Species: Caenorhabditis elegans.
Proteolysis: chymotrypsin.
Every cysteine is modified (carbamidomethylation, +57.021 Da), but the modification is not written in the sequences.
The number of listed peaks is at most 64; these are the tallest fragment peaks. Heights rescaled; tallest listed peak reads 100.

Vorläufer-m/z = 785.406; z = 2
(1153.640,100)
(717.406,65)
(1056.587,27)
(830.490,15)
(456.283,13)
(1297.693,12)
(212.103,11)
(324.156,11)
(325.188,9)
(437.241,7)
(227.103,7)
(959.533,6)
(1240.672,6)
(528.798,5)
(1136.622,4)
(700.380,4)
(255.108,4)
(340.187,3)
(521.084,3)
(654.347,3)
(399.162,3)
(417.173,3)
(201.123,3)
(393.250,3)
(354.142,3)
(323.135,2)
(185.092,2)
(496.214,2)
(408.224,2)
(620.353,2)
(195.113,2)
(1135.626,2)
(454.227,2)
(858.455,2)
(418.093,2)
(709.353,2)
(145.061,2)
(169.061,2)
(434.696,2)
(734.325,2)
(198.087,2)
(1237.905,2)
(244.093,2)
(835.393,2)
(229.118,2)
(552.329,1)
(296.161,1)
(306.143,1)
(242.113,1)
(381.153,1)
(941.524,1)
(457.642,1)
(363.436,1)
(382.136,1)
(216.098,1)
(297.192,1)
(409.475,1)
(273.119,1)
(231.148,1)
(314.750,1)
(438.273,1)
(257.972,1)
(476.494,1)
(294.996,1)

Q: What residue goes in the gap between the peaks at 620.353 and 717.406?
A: With a residue mass of 97.053, proline (P) matches the gap of 97.053.

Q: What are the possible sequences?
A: GSQGSPPEIPGGARLF
Certainty: 0.99

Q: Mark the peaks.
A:
145.061 b2
185.092 internal-SP
195.113 internal-PP
198.087 internal-SQ-H2O
212.103 internal-PGG
216.098 internal-SQ
227.103 internal-PE
242.113 internal-GSP
255.108 b3-H2O
273.119 b3
324.156 internal-PPE
325.188 internal-IPGG
340.187 internal-PEI
399.162 b5-H2O
417.173 b5
437.241 internal-PPEI
496.214 b6-H2O
528.798 y10++
552.329 internal-PGGARL
620.353 y6
700.380 y7-NH3
717.406 y7
830.490 y8
835.393 b9-H2O
941.524 y9-H2O
959.533 y9
1056.587 y10
1135.626 y11-H2O
1136.622 y11-NH3
1153.640 y11
1240.672 y12
1297.693 y13